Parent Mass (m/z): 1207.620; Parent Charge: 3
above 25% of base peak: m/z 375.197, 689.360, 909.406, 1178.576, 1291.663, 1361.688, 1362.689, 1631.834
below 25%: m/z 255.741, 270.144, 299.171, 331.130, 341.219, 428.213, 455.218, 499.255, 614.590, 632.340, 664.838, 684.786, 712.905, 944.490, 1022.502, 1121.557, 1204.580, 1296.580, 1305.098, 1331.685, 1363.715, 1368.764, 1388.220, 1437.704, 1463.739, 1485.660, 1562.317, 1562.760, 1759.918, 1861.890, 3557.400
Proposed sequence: ANLEAFTVDKDITLTNDKPATAIGVIGNFTDAER
Probability correct: 0.90
Modified residues: none | Chemical formula: C158H254N42O55 | Calculated mass: 3619.8370 Da | Intensity explained: 65% | Bonds covered: 15 of 33 | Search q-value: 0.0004 | Protein: Kinesin-1 heavy chain (KIF5B, P33176) | Position in protein: 385-418 | Organism: Homo sapiens | Neutral mass: 3619.838 Da | Order not fixed by the main ion series: A1-L3, F6-V8, D9-D11, I12-D17, P19-A20, G27-D31, A32-R34
Fragment annotation: {"270.144": "internal PAT", "299.171": "b3", "341.219": "internal AIGV", "375.197": "y3", "428.213": "b4", "499.255": "b5", "909.406": "y8", "1022.502": "y9", "1121.557": "y10", "1178.576": "y11", "1204.580": "b11", "1291.663": "y12", "1362.689": "y13", "1388.220": "y26^2", "1463.739": "y14", "1631.834": "y16", "1759.918": "y17", "1861.890": "b17"}

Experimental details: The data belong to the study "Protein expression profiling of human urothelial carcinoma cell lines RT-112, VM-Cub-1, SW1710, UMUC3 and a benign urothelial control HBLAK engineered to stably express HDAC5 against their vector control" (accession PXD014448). Origin (species): Homo sapiens. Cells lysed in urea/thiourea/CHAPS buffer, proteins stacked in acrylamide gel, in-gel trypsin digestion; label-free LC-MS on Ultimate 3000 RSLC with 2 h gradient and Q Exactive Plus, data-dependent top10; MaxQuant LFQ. Conditions of this sample: strain: VM-CUB-1; material: cultured cells; genotype: HDAC5 overexpression (lentiviral); health: urothelial carcinoma; medium: DMEM GlutaMAX with 10% fetal calf serum. Proteolysis: trypsin. Fragmentation type: HCD.